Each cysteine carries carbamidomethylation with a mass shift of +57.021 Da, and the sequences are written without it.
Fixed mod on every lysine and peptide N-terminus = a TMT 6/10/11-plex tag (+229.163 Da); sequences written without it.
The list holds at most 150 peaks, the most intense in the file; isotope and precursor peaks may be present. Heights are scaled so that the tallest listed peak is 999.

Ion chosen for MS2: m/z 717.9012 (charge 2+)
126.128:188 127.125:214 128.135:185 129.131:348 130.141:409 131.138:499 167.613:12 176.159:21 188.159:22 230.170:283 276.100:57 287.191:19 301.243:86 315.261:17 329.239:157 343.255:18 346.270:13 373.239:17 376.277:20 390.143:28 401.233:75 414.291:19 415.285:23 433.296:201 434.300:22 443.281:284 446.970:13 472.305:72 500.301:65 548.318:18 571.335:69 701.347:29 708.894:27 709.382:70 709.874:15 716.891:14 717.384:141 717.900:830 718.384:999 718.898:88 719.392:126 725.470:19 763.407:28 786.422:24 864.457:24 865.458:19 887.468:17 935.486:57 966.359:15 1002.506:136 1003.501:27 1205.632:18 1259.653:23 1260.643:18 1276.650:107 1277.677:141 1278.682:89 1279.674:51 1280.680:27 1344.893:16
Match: GNVATNTDGK
ID confidence: very strong, 99%
Calculated mass: 1433.7880 Da; Explained intensity: 60%; Cleavages seen: 9 of 9; Peptide ends: one end was not made by the enzyme
Identified fragments:
tag reporter: 126.128
tag reporter: 127.125
tag reporter: 128.135
tag reporter: 129.131
tag reporter: 130.141
tag reporter: 131.138
intact tag: 230.170
b1: 287.191
a2: 373.239
y1: 376.277
b2: 401.233
y2-H2O: 415.285
y2: 433.296
y2 isotope: 434.300
a3: 472.305
b3: 500.301
y3: 548.318
b4: 571.335
precursor-H2O++: 708.894
precursor-NH3++: 709.382
precursor++: 717.900
y5: 763.407
b6: 786.422
y6: 864.457
y6 isotope: 865.458
b7: 887.468
y7: 935.486
b8: 1002.506
b8 isotope: 1003.501

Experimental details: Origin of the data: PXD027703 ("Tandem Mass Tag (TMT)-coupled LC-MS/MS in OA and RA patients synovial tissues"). The biological material was derived from Homo sapiens. Sample details: run type: fraction series; material: synovial tissue; mixed groups: rheumatoid arthritis pools and osteoarthritis pools; extract: high pH reversed-phase peptide fraction. Cleaved with trypsin. Mass spectrometer: Q Exactive. Fragmentation method: HCD.